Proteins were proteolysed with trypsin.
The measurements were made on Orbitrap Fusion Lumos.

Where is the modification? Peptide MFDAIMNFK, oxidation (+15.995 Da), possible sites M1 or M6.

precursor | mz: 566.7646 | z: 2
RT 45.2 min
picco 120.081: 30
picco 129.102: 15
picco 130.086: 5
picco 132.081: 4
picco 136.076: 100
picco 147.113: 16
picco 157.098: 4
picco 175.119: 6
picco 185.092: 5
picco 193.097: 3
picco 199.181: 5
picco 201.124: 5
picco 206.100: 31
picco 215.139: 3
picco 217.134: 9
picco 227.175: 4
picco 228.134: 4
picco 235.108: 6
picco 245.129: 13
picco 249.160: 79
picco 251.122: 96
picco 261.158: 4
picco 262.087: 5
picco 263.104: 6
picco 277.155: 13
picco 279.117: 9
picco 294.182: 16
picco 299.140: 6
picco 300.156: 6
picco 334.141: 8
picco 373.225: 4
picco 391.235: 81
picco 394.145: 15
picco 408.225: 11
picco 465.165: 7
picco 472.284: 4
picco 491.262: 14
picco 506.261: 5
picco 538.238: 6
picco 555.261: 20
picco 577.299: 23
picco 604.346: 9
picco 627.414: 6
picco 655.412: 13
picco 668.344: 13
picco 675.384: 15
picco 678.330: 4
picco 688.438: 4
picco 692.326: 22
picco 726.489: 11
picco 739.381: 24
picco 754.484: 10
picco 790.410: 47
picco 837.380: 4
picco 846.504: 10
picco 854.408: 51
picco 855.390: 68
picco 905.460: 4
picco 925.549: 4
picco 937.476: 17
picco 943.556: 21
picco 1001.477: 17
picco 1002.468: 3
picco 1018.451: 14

The modification sits at M6, so the peptide is MFDAIM[Oxidation]NFK. The ion evidence from y4 at 555.261, y6 at 739.381 and y7 at 854.408 matches a modified M6 and not a modification on M1.

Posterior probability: 0.99
Peak labels:
147.11 y1
294.18 y2
408.23 y3
555.26 y4
668.34 y5
739.38 y6
854.41 y7
1001.48 y8
279.12 b2
394.15 b3
129.10 y1-H2O
130.09 y1-NH3
277.16 y2-NH3
491.26 y4-CH4SO
538.24 y4-NH3
604.35 y5-CH4SO
675.38 y6-CH4SO
790.41 y7-CH4SO
837.38 y7-NH3
937.48 y8-CH4SO
251.12 a2
300.16 int. DAI
334.14 int. FDA
120.08 imm(F)